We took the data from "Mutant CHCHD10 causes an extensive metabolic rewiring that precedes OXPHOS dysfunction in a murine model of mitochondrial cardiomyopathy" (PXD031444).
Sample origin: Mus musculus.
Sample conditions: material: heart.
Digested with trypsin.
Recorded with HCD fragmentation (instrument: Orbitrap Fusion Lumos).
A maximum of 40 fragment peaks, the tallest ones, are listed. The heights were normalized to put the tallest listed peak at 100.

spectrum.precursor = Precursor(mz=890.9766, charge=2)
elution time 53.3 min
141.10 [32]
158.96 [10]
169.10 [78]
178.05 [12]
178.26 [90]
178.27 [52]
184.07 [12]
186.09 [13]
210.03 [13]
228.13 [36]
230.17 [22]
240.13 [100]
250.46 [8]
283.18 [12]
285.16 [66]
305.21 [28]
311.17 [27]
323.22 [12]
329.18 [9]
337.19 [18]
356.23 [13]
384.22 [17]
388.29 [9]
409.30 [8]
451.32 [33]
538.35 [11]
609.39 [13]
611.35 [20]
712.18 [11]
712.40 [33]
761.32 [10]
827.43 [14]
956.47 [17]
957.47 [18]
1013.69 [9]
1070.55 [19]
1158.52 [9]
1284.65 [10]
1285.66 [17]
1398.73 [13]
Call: VQGVISQLEDTC[Carbamidomethyl]K[TMTpro] (prob. 99%)
Calculated monoisotopic mass: 1779.9361 Da
Precursor mass error: +1.4 ppm
Intensity explained: 36%
Cleavages seen: 9 of 12
Species: Mus musculus
Observed mass: 1779.939 Da
Residues whose order the peaks leave open: V1-Q2, S6-Q7, D10-T11
Annotated peaks:
- b2, 228.13
- b3, 285.16
- intact tag, 305.21
- internal ISQ-18, 311.17
- internal ISQ, 329.18
- a4, 356.23
- b4, 384.22
- y1, 451.32
- y2, 611.35
- b7, 712.40
- y4, 827.43
- y5, 956.47
- y5 isotope, 957.47
- y8, 1284.65